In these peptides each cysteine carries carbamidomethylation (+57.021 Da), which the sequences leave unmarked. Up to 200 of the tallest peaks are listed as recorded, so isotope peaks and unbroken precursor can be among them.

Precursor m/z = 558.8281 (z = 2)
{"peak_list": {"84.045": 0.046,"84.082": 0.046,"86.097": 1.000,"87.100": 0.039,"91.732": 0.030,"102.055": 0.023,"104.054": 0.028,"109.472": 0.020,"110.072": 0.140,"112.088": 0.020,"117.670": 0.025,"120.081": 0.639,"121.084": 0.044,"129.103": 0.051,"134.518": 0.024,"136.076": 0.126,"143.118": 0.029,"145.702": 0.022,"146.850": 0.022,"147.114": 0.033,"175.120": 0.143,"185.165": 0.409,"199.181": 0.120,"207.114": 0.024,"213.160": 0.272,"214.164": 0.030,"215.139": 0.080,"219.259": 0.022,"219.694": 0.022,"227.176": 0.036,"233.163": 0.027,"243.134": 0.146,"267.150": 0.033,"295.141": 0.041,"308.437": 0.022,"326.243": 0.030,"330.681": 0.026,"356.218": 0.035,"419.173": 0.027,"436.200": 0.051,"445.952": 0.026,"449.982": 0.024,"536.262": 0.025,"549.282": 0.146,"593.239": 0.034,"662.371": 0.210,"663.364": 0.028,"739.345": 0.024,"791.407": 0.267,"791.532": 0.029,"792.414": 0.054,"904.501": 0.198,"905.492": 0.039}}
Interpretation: VLIEILCTR
Match probability: 90%
PTMs: only the fixed ones; Molecular formula: C49H89N13O14S; Error: +3.9 ppm; Intensity explained: 66%
Annotation: 86.097 is immonium L/I, 185.165 is a(2), 213.160 is b(2), 791.407 is y(6), 662.371 is y(5), 904.501 is y(7), 243.134 is int IE, 549.282 is y(4), 175.120 is y(1), 199.181 is int LI-CO, 215.139 is int IE-CO, 792.414 is y(6) 13C, 436.200 is y(3), 84.045 is immonium E-H2O, 87.100 is immonium L/I 13C, 227.176 is int LI, 356.218 is int LIE, 214.164 is b(2) 13C, 326.243 is b(3), 419.173 is y(3)-NH3, 102.055 is immonium E, 112.088 is immonium R-NH3

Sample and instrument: Sample organism: Homo sapiens. Sample details: material: colon mucosa biopsy (sigmoid); clinical group: ulcerative colitis (non-inflamed tissue); method: nanoLC C18, Q Exactive Plus, positive DDA, label-free. The experiment used HCD for fragmentation.